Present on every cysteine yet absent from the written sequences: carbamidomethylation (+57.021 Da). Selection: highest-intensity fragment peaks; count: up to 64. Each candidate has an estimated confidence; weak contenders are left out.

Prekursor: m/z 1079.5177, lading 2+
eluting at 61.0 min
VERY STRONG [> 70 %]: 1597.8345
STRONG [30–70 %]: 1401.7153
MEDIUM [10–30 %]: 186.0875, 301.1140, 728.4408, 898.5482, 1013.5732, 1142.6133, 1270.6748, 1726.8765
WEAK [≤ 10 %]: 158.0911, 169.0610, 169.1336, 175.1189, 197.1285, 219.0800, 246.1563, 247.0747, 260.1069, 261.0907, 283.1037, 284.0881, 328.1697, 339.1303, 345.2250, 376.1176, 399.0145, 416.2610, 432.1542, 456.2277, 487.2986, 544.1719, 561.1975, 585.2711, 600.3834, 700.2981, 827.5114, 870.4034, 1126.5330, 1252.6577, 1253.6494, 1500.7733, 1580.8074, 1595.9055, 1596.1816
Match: NADMEPVMQEDAVQIAAVAR
Match probability: 99%
PTMs: none; Theoretical neutral mass: 2157.0194 Da; Mass error: +0.7 ppm; Share of listed intensity explained: 98%; Backbone bonds with an ion: 18 of 19; Precursor neutral mass: 2157.021 Da; Order not shown by the fragments: N1-A2
Interpreted peaks: 1597.83 (y15+), 1401.72 (y13+), 1270.67 (y12+), 1142.61 (y11+), 898.55 (y9+), 186.09 (b2+), 1013.57 (y10+), 301.11 (b3+), 728.44 (y7+), 1726.88 (y16+), 487.30 (y5+), 827.51 (y8+), 1500.77 (y14+), 1253.65 (y12-NH3+), 197.13 (int. PV), 416.26 (y4+), 600.38 (y6+), 169.13 (int. PV-CO), 432.15 (b4+), 561.20 (b5+), 169.06 (b2-NH3+), 175.12 (y1+), 246.16 (y2+), 261.09 (int. ME), 247.07 (int. DM), 219.08 (int. DM-CO), 376.12 (int. DME), 456.23 (int. PVMQ), 260.11 (int. MQ), 158.09 (a2+), 1580.81 (y15-NH3+), 345.23 (y3+), 284.09 (b3-NH3+), 328.17 (int. PVM), 585.27 (int. PVMQE), 544.17 (b5-NH3+), 283.10 (b3-H2O+), 1252.66 (y12-H2O+), 700.30 (int. PVMQED)

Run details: The sample material stems from Schistosoma mansoni. Recorded for this sample: material: esophageal fragment; time: adult, 45 days after mouse infection. The enzyme used for digestion was trypsin.